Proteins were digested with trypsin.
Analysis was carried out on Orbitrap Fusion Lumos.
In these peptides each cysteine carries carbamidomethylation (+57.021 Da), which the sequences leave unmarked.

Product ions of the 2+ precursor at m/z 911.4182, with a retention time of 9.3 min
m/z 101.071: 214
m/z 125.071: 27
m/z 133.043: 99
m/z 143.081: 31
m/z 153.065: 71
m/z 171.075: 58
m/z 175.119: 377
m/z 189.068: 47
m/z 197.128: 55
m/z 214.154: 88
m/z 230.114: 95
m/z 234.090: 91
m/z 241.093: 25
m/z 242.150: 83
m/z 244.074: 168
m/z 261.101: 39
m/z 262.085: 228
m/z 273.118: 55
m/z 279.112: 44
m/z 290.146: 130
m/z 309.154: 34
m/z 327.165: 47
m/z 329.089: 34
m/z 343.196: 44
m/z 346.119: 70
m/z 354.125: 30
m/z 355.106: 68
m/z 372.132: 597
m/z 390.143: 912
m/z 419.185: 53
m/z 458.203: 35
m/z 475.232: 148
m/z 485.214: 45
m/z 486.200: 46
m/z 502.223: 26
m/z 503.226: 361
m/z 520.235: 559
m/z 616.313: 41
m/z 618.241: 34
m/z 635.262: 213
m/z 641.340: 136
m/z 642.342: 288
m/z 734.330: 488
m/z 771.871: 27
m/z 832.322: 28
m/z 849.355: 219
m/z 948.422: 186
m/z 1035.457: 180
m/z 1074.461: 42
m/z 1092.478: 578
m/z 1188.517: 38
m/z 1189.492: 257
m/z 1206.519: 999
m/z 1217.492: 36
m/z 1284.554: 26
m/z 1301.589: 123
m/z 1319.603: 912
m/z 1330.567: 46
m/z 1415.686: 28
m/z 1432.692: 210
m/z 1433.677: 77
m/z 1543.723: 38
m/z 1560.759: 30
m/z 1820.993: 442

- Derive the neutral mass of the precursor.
  It comes to 1820.822 Da, via (m/z − 1.00728) × 2.

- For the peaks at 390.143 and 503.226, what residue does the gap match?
  gap=113.083; residue=leucine or isoleucine (L/I); residue mass=113.084

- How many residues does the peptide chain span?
  The peptide has 16 residues.

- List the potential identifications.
  CTQIINGSVDVDTEDR (99%)

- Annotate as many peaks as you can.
  - 101.071: imm Q
- 133.043: a1
- 175.119: y1
- 214.154: int QI-CO
- 230.114: int TQ
- 234.090: a2
- 242.150: int QI
- 244.074: b2-H2O
- 262.085: b2
- 273.118: y2-NH3
- 290.146: y2
- 343.196: int TQI
- 372.132: b3-H2O
- 390.143: b3
- 419.185: y3
- 475.232: a4
- 485.214: b4-H2O
- 486.200: b4-NH3
- 502.223: y4-H2O
- 503.226: b4
- 520.235: y4
- 616.313: b5
- 635.262: y5
- 734.330: y6
- 771.871: y14-H2O 2+
- 832.322: y7-NH3
- 849.355: y7
- 948.422: y8
- 1035.457: y9
- 1074.461: y10-H2O
- 1092.478: y10
- 1188.517: y11-H2O
- 1189.492: y11-NH3
- 1206.519: y11
- 1301.589: y12-H2O
- 1319.603: y12
- 1432.692: y13
- 1543.723: y14-NH3
- 1560.759: y14

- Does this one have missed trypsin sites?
  None.

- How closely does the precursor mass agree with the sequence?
  Against the calculated m/z of 911.4178, the error is +0.4 ppm.

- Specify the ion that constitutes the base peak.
  Ion y11 is the peak at m/z 1206.519: the last 11 residues (NGSVDVDTEDR), charge 1+.